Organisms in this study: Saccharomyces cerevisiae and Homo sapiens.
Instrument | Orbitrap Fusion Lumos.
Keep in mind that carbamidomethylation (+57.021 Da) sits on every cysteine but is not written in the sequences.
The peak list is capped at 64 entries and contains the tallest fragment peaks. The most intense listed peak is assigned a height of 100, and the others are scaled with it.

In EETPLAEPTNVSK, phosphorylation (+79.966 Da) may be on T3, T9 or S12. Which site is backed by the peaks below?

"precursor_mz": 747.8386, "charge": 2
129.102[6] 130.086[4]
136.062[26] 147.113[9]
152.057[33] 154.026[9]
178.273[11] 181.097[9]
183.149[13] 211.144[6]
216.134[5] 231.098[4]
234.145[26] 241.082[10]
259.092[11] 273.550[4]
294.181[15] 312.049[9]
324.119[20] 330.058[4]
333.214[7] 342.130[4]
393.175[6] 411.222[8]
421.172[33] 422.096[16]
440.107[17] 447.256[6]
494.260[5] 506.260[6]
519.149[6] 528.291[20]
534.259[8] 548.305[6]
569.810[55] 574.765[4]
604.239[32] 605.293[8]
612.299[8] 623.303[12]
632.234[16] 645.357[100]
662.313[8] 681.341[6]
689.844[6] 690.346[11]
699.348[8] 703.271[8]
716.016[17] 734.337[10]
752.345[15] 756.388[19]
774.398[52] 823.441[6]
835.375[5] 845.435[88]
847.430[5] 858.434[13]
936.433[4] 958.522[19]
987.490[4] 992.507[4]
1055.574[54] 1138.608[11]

The modification sits at T3, so the peptide is EET[Phospho]PLAEPTNVSK. A fit to y6 at 645.357, y8 at 845.435 and y10 at 1055.574 is obtained with T3 and not with T9. ion(s): y6 at 645.357, y8 at 845.435 and y10 at 1055.574 | fits: T3 | does not fit: S12.

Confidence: 99%
Fragment ions: 147.113 [y1]; 234.145 [y2]; 333.214 [y3]; 447.256 [y4]; 548.305 [y5]; 645.357 [y6]; 774.398 [y7]; 845.435 [y8]; 958.522 [y9]; 1055.574 [y10]; 528.291 [y10(2+)]; 259.092 [b2]; 440.107 [b3]; 129.102 [y1-H2O]; 130.086 [y1-NH3]; 216.134 [y2-H2O]; 756.388 [y7-H2O]; 1138.608 [y11-H3PO4]; 569.810 [y11-H3PO4(2+)]; 241.082 [b2-H2O]; 342.130 [b3-H3PO4]; 422.096 [b3-H2O]; 519.149 [b4-H2O]; 632.234 [b5-H2O]; 623.303 [b6-H3PO4]; 703.271 [b6-H2O]; 752.345 [b7-H3PO4]; 231.098 [a2]; 183.149 [int. PL-CO]; 211.144 [int. PL]; 411.222 [int. PLAE]